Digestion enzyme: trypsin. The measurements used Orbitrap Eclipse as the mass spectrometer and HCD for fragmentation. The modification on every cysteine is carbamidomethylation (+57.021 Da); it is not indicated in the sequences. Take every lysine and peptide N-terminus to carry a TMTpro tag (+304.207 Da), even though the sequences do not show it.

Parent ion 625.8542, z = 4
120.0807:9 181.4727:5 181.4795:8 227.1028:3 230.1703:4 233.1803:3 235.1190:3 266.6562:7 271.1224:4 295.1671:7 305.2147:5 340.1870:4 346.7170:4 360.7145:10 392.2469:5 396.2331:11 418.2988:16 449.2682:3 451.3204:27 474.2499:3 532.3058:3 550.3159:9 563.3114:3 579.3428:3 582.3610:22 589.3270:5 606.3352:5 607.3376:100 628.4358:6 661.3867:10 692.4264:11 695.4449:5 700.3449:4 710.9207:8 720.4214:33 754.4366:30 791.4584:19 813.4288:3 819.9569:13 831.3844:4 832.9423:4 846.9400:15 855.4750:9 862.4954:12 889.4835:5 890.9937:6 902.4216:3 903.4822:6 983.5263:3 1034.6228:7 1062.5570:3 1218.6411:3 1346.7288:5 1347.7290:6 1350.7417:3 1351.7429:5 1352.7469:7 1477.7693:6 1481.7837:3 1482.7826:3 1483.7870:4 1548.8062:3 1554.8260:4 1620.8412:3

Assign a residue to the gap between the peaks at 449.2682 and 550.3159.
The observed gap, 101.0477, agrees with the residue mass of threonine (T), 101.0477.

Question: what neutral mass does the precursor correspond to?
M = (m/z − 1.00728) × 4 = 2499.388 Da.

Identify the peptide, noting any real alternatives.
SGTGIAAMSVMRPELIMK
Reliability: 99%
Other possibilities: none in contention

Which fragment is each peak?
[(607.3376, "b4"), (720.4214, "b5"), (754.4366, "y10²⁺"), (451.3204, "y1"), (582.3610, "y2"), (791.4584, "b6"), (846.9400, "b14²⁺"), (819.9569, "y11²⁺"), (862.4954, "b7"), (692.4264, "a5"), (661.3867, "y8²⁺"), (855.4750, "y12²⁺"), (550.3159, "b3"), (710.9207, "y9²⁺"), (1034.6228, "y6"), (890.9937, "y13²⁺"), (903.4822, "b15²⁺"), (305.2147, "cleaved tag"), (589.3270, "b4-H2O"), (392.2469, "b1"), (695.4449, "y3"), (340.1870, "internal-PEL"), (227.1028, "internal-PE"), (579.3428, "a4"), (532.3058, "b3-H2O"), (449.2682, "b2"), (1062.5570, "b9-H2O"), (474.2499, "internal-SVMR")]

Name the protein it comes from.
V-type proton ATPase 16 kDa proteolipid subunit c (Atp6v0c, P63082, Mus musculus), residues 37 to 54.

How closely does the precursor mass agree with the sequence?
The theoretical value, m/z 625.8541, yields a relative error of +0.2 ppm.

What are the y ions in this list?
y1, y2, y3, y6, y8, y9, y10, y11, y12 and y13.